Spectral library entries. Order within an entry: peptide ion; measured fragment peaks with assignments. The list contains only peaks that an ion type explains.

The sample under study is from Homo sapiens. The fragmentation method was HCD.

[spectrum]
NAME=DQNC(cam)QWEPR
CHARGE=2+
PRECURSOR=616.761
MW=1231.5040
133.043 11 "immonium C(cam)"
175.119 21 "y1"
216.097 4 "a2"
226.081 11 "b2-H2O"
227.066 15 "b2-NH3"
244.092 30 "b2"
255.144 4 "y2-NH3"
272.171 100 "y2"
341.108 9 "b3-NH3"
358.136 5 "b3"
383.201 4 "y3-H2O"
401.214 19 "y3"
587.291 20 "y4"
715.348 13 "y5"
875.382 24 "y6"
989.425 38 "y7"
Match probability: 99%

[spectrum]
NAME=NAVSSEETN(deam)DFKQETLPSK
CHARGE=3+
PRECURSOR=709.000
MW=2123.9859
129.102 19 "y1-H2O"
147.112 17 "y1"
157.097 4 "y3-H2O++"
158.092 89 "a2"
159.112 8 "internal VS-CO"
185.092 10 "internal PS"
186.087 71 "b2"
187.108 11 "internal VS"
217.082 7 "internal SE"
234.145 12 "y2"
267.145 10 "b3-H2O"
268.128 14 "b3-NH3"
285.155 51 "b3"
286.102 9 "internal SSE-H2O"
304.113 4 "internal SSE"
313.187 10 "y3-H2O"
331.197 100 "y3"
346.125 6 "internal SEE"
372.185 4 "b4"
433.156 8 "internal SSEE"
444.280 11 "y4"
539.299 9 "y9++"
545.327 7 "y5"
596.810 6 "y10++"
654.327 9 "y11++"
704.853 11 "y12++"
769.372 6 "y13++"
802.428 6 "y7"
833.900 6 "y14++"
877.411 21 "y15++"
911.915 7 "y16-H2O++"
920.928 36 "y16++"
970.466 11 "y17++"
1077.595 8 "y9"
1192.618 7 "y10"
1307.644 15 "y11"
1408.700 8 "y12"
Match probability: 99%

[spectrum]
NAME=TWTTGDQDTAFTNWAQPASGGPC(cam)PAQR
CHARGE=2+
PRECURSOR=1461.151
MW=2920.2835
175.119 8 "y1"
260.140 3 "a2"
288.134 6 "b2"
303.177 4 "y2"
371.171 1 "b3-H2O"
375.151 2 "internal TTGD"
389.180 1 "b3"
471.267 14 "y4"
529.240 1 "b5-H2O"
644.265 2 "b6-H2O"
662.277 1 "b6"
728.351 8 "y6"
785.372 8 "y7"
842.392 15 "y8"
887.348 2 "b8-H2O"
905.362 2 "b8"
929.424 15 "y9"
988.402 2 "b9-H2O"
1000.457 4 "y10"
1006.406 2 "b9"
1059.433 3 "b10-H2O"
1077.443 1 "b10"
1079.503 2 "y11-H2O"
1080.491 3 "y11-NH3"
1097.514 100 "y11"
1206.506 2 "b11-H2O"
1207.550 3 "y12-H2O"
1208.547 6 "y12-NH3"
1224.508 1 "b11"
1225.572 19 "y12"
1296.609 18 "y13"
1482.687 8 "y14"
1596.731 7 "y15"
1625.698 1 "b14"
1679.705 2 "b15-NH3"
1680.753 1 "y16-NH3"
1697.776 10 "y16"
1807.765 1 "b16-NH3"
1844.854 7 "y17"
1915.891 3 "y18"
2016.948 2 "y19"
Match probability: 99%

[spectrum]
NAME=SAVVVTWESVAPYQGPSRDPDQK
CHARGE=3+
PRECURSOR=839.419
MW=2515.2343
129.102 10 "y1-H2O"
131.081 9 "a2"
136.075 6 "immonium Y"
147.112 4 "y1"
159.076 23 "b2"
159.091 11 "immonium W"
171.149 9 "internal VV-CO"
187.107 4 "internal SV"
199.144 12 "internal VV"
201.122 5 "internal VT"
240.133 7 "b3-H2O"
257.160 11 "y2-H2O"
258.144 100 "b3"
260.139 5 "internal TW-CO"
275.170 25 "y2"
288.134 9 "internal TW"
329.217 13 "a4"
339.202 10 "b4-H2O"
341.144 4 "internal PDQ"
357.212 44 "b4"
389.181 6 "internal PYQ"
417.174 7 "internal TWE"
456.281 7 "b5"
487.250 46 "y4"
539.318 5 "b6-H2O"
694.332 25 "y12++"
729.850 17 "y13++"
779.385 4 "y14++"
822.899 13 "y15++"
887.422 12 "y16++"
942.457 5 "y8"
980.463 10 "y17++"
999.481 13 "y9"
1030.989 15 "y18++"
1080.523 9 "y19++"
1290.606 9 "y11"
1370.630 6 "y12-NH3"
1387.657 34 "y12"
1458.693 14 "y13"
Match probability: 99%

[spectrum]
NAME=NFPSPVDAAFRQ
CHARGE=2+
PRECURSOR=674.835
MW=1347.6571
120.081 43 "immonium F"
130.050 1 "y1-NH3"
147.076 4 "y1"
157.097 26 "internal PS-CO"
167.081 5 "internal PS-H2O"
169.133 21 "internal PV-CO"
185.092 29 "internal PS"
197.128 11 "internal PV"
234.123 100 "a2"
262.118 16 "b2"
264.133 3 "internal PSP-H2O"
282.145 1 "internal PSP"
303.177 4 "y2"
312.154 10 "internal PVD"
314.149 1 "internal FPS-H2O"
332.159 1 "internal FPS"
342.145 4 "b3-NH3"
359.170 8 "b3"
381.213 3 "internal PSPV"
383.191 2 "internal PVDA"
399.185 1 "internal SPVD"
429.176 1 "b4-NH3"
450.242 6 "y3"
452.236 58 "y8++"
454.227 1 "internal PVDAA"
486.744 1 "y9-H2O++"
495.753 7 "y9++"
521.282 10 "y4"
544.279 12 "y10++"
592.318 31 "y5"
690.318 2 "y6-NH3"
707.345 40 "y6"
806.412 11 "y7"
886.443 3 "y8-NH3"
903.465 64 "y8"
990.498 21 "y9"
1069.534 4 "y10-H2O"
1087.550 78 "y10"
Match probability: 99%

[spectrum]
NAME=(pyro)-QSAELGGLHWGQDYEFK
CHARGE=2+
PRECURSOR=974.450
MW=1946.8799
110.072 33 "immonium H"
120.081 55 "immonium F"
129.102 56 "y1-H2O"
130.086 31 "y1-NH3"
136.076 29 "immonium Y"
147.113 53 "y1"
201.087 39 "internal AE"
252.097 8 "b3-H2O"
270.108 14 "b3"
276.170 13 "y2-H2O"
293.113 8 "internal YE"
294.181 100 "y2"
324.144 6 "internal HW"
371.156 10 "a4"
399.151 66 "b4"
405.213 17 "y3-H2O"
423.224 11 "y3"
494.225 12 "b5-H2O"
512.234 17 "b5"
551.250 9 "b6-H2O"
569.256 17 "b6"
586.287 34 "y4"
605.269 22 "y9++"
626.277 32 "b7"
701.313 11 "y5"
718.833 14 "y12++"
739.361 7 "b8"
775.375 20 "y13++"
829.373 6 "y6"
848.428 14 "a9"
876.420 49 "b9"
886.393 54 "y7"
965.445 19 "prec-H2O++"
1034.509 11 "a10"
1062.501 17 "b10"
1072.472 52 "y8"
1119.527 10 "b11"
1209.533 38 "y9"
1247.586 10 "b12"
1322.613 6 "y10"
1362.609 34 "b13"
1379.643 10 "y11"
1436.660 32 "y12"
1525.673 10 "b14"
1549.752 6 "y13"
1626.721 6 "a15"
1654.716 34 "b15"
1801.778 10 "b16"
Match probability: 99%